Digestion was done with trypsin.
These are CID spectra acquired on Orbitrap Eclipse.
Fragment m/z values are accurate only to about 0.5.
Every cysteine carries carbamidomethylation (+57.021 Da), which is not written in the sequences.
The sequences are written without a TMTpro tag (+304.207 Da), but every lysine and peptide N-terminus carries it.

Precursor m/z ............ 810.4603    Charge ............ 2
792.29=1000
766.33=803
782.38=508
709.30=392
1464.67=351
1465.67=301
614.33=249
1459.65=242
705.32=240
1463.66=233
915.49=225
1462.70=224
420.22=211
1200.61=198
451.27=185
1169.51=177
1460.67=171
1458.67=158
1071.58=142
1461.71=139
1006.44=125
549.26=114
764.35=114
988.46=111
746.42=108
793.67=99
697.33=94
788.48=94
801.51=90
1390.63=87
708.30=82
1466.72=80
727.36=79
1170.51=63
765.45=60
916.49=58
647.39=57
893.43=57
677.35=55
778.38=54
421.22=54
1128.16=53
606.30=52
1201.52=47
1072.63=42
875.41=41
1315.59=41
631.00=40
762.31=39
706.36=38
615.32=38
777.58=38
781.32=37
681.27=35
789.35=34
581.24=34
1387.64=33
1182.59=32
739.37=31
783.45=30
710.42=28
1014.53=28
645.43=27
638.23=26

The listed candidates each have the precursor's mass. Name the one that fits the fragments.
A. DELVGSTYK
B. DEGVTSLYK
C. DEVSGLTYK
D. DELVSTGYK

Answer: B
Matched b and y ions per candidate: 8 for A, 14 for B, 9 for C and 8 for D.

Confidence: confident
Interpreted peaks:
451.27: y_1
614.33: y_2
727.36: y_3
915.49: y_5
1014.53: y_6
1071.58: y_7
1200.61: y_8
420.22: b_1
549.26: b_2
606.30: b_3
705.32: b_4
893.43: b_6
1006.44: b_7
1169.51: b_8
709.30: y_3-H2O
1182.59: y_8-H2O
875.41: b_6-H2O
988.46: b_7-H2O
677.35: a_4
778.38: a_5
801.51: precursor-H2O 2+
421.22: b_1 iso1
615.32: y_2 iso1
706.36: b_4 iso1
916.49: y_5 iso1
1072.63: y_7 iso1
1170.51: b_8 iso1
1201.52: y_8 iso1